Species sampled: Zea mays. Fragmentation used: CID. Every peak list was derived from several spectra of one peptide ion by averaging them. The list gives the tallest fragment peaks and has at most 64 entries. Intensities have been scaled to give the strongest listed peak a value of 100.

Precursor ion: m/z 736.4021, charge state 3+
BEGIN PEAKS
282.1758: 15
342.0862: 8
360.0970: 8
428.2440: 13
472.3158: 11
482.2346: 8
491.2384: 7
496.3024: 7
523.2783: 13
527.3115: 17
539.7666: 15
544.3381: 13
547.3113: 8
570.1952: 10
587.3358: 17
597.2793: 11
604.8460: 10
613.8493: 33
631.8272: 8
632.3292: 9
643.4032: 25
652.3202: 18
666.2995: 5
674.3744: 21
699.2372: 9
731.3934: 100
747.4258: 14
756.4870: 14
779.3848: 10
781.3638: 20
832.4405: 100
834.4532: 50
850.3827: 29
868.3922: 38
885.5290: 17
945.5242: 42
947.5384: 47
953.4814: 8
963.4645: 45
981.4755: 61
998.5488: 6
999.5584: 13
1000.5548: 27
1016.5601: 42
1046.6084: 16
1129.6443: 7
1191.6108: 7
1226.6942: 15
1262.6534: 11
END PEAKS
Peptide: PSPIQEESIPIALTGSDILAR 0.99
Elemental formula: C97H163N25O33
Calculated monoisotopic mass: 2206.1845 Da
Explained intensity: 63%
Order taken from the database: P1-Q5, S16-D17, I18-R21
Fragment assignments:
| m/z | ion |
|---|---|
| 282.1758 | internal-PIA |
| 472.3158 | y4 |
| 496.3024 | internal-PIALT |
| 523.2783 | b5 |
| 597.2793 | internal-PIQEE |
| 604.8460 | y12-H2O++ |
| 613.8493 | y12++ |
| 652.3202 | b6 |
| 674.3744 | y6 |
| 731.3934 | y7 |
| 781.3638 | b7 |
| 832.4405 | y8 |
| 850.3827 | b8-H2O |
| 868.3922 | b8 |
| 945.5242 | y9 |
| 953.4814 | a9 |
| 963.4645 | b9-H2O |
| 981.4755 | b9 |
| 998.5488 | y10-H2O |
| 1016.5601 | y10 |
| 1129.6443 | y11 |
| 1191.6108 | b11 |
| 1226.6942 | y12 |
| 1262.6534 | b12 |